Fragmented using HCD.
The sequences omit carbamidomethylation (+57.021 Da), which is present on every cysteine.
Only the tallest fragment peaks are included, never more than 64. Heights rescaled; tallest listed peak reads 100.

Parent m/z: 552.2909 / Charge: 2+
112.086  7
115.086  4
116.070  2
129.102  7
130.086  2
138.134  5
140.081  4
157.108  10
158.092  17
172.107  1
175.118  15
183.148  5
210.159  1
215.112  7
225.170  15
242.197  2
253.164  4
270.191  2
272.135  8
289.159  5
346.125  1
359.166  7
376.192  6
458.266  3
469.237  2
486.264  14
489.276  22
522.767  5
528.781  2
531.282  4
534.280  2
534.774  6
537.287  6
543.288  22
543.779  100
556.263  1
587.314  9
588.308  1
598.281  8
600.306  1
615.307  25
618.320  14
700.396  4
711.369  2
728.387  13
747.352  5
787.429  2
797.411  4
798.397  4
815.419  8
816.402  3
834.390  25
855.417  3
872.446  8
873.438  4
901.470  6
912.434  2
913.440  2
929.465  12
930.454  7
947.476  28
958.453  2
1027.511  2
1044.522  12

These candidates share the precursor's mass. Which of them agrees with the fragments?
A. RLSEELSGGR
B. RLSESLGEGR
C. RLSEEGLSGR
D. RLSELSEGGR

It's A: RLSEELSGGR. The matched b and y ions number 15 for A, 10 for B, 11 for C and 11 for D.

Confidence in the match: 99%
Fragment ions: 543.779 = p-NH3 2+ | 947.476 = y9 | 615.307 = b5 | 834.390 = y8 | 543.288 = p-H2O 2+ | 489.276 = y5 | 158.092 = y1-NH3 | 175.118 = y1 | 486.264 = b4 | 618.320 = y6 | 728.387 = b6 | 929.465 = b9 | 157.108 = y1-H2O | 587.314 = a5 | 815.419 = b7 | 598.281 = b5-NH3 | 872.446 = b8 | 272.135 = y3-NH3 | 112.086 = R-NH3 immonium | 930.454 = y9-NH3 | 359.166 = y4-NH3 | 215.112 = y2-NH3 | 376.192 = y4 | 901.470 = a9 | 747.352 = y7 | 289.159 = y3 | 253.164 = b2-NH3 | 700.396 = a6 | 798.397 = b7-NH3 | 797.411 = b7-H2O | 855.417 = b8-NH3 | 469.237 = b4-NH3 | 270.191 = b2 | 913.440 = b9-NH3 M+1 | 787.429 = a7 | 242.197 = a2 | 711.369 = b6-NH3 | 912.434 = b9-NH3 | 600.306 = y6-H2O | 346.125 = internal SEE